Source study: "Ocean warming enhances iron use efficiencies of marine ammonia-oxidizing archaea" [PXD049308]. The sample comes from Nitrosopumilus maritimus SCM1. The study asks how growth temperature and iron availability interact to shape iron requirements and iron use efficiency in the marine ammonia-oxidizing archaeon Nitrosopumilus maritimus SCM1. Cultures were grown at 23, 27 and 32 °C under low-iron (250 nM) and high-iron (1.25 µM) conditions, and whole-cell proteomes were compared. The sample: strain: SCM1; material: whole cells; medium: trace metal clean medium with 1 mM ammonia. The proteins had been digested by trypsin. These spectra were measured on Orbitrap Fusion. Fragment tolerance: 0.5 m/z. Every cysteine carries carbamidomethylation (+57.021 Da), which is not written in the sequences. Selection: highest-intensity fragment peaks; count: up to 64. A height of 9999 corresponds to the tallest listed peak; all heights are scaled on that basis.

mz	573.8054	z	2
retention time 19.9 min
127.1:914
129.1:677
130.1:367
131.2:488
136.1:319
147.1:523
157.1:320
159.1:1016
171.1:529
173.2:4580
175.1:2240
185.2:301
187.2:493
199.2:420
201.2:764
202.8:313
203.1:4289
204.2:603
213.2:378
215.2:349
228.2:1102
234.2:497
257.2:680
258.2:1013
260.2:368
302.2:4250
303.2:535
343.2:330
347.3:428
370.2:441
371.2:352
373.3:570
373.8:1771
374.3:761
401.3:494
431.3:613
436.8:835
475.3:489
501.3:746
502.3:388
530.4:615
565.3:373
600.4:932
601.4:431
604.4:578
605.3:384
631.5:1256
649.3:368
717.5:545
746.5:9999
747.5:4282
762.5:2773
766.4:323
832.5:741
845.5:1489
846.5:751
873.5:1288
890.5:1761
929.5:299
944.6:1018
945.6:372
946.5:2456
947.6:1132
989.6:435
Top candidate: AMVVPGSQMVK
Reliability: very strong, 99%
Other candidates: -
Formula: C49H87N13O14S2
Calculated monoisotopic mass: 1145.5937 Da
Intensity explained: 48%
Bonds covered: 5 of 10
Protein match: 3-isopropylmalate dehydratase (Nmar_0422, A9A5B9)
Position in protein: 376-386
Measured neutral mass: 1145.596 Da
Order taken from the database: A1-M2, G6-V10
Explained peaks:
mz,ion
129.1,y1-18
147.1,y1
175.1,a2
185.2,b2-18
203.1,b2
228.2,y2-18
302.2,b3
373.3,a4
373.8,y7(2+)
401.3,b4
649.3,y6
746.5,y7
747.5,y7 isotope
845.5,y8
846.5,y8 isotope
944.6,y9
945.6,y9 isotope